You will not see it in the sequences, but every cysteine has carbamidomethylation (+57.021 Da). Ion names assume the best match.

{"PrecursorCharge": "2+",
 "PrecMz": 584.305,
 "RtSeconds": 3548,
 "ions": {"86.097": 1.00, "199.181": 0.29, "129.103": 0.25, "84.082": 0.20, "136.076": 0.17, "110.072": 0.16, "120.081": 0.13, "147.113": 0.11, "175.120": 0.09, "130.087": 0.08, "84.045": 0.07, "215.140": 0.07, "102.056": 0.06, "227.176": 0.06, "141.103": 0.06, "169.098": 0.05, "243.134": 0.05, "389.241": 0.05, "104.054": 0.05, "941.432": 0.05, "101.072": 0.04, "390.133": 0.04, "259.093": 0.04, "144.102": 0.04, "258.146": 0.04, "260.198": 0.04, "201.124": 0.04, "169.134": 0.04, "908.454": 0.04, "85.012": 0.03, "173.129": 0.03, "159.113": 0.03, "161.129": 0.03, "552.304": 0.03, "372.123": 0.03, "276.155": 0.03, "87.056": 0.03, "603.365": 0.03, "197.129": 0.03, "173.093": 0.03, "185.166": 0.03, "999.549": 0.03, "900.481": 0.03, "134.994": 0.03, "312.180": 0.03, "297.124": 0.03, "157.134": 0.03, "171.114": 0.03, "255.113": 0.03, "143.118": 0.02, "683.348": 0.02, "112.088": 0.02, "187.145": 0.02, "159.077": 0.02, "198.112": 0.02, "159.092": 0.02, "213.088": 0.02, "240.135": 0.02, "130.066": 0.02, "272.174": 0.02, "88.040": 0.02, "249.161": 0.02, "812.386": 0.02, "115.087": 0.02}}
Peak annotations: 147.11 = y1 +K, 276.16 = y2 +E, 389.24 = y3 +L, 552.30 = y4 +Y, 683.35 = y5 +M, 812.39 = y6 +E, 941.43 = y7 +E, 227.18 = b2 +LI, 129.10 = y1-H2O, 130.09 = y1-NH3, 258.15 = y2-H2O, 199.18 = a2, 215.14 = int. IE-CO, 243.13 = int. IE, 259.09 = int. EE, 372.12 = int. EEM-H2O, 390.13 = int. EEM, 84.05 = Imm-E-H2O, 84.08 = Imm-K-NH3, 86.10 = Imm-L/I, 102.06 = Imm-E, 104.05 = Imm-M, 136.08 = Imm-Y
Match: LIEEMYLEK (99%)
PTMs: none | Calculated mass: 1166.5893 Da | Explained intensity: 65% | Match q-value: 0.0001 | Protein match: NTP pyrophosphohydrolase MazG-like domain-containing protein (KsCSTR_41810, Q1PXJ9) | Taxon: Kuenenia stuttgartiensis | Precursor neutral mass: 1166.595 Da | Order not shown by the fragments: none

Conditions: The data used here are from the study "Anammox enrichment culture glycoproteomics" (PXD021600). Organisms in this study: Candidatus Kuenenia stuttgartensis and Candidatus Brocadia sapporoensis. Conditions of this sample: material: enrichment culture biomass. The protease here was trypsin. Tandem mass spectra were obtained on Q Exactive by means of HCD fragmentation.